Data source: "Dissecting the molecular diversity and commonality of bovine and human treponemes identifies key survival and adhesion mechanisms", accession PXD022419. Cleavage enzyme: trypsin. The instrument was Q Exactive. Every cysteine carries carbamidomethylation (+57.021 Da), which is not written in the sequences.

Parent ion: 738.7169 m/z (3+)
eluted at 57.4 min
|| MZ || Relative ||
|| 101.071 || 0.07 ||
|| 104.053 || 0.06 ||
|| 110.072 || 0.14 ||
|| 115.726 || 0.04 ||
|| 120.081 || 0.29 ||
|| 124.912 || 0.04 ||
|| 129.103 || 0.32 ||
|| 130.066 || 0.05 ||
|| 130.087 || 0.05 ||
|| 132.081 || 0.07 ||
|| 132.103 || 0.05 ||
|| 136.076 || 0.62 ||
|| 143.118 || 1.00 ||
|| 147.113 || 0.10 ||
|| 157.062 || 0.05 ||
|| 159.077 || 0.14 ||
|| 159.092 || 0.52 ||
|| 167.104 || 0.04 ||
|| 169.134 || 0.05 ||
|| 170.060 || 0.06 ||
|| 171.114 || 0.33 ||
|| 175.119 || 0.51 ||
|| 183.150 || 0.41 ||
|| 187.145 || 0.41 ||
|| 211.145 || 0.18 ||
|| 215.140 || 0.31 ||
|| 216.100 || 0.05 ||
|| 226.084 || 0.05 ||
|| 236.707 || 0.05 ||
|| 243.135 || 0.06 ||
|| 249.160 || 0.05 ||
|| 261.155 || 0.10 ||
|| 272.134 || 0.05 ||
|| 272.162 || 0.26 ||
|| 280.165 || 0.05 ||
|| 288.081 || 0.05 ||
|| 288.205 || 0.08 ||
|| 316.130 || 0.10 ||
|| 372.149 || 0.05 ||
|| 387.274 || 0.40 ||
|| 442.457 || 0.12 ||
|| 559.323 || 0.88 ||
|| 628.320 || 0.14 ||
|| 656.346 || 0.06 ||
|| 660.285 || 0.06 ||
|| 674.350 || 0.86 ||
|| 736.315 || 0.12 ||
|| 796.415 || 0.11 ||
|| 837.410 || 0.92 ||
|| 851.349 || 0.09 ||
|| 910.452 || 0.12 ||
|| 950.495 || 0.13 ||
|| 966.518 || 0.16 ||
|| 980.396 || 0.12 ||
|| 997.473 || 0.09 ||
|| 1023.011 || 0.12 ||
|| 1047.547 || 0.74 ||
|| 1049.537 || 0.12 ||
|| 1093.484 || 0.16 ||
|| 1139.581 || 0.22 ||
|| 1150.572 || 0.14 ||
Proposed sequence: AVWDRPLQNSPIYN(+0.98)GDVIR
Confidence in the match: 0.99
Runners-up: none close
PTMs: deamidation on N14
Precursor error: +2.7 ppm
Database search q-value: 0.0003
From protein: FecR domain-containing protein (FUT82_09700, A0A0B7GVK9)
Residues: 72-90
Measured neutral mass: 2213.129 Da
Order not fixed by the main ion series: A1-V2, W3-R5, P6-Q8, N9-S10, G15-D16
What each peak is:
* 101.071 = immonium Q
* 136.076 = immonium Y
* 143.118 = a2
* 159.092 = immonium W
* 171.114 = b2
* 175.119 = y1
* 183.150 = int. PL-CO
* 211.145 = int. PL
* 272.134 = int. DR
* 280.165 = y5^2
* 288.081 = int. N(+0.98)GD
* 288.205 = y2
* 387.274 = y3
* 559.323 = y5
* 628.320 = b5
* 656.346 = y6-H2O
* 674.350 = y6
* 837.410 = y7
* 950.495 = y8
* 966.518 = b8
* 1047.547 = y9
* 1150.572 = b10-NH3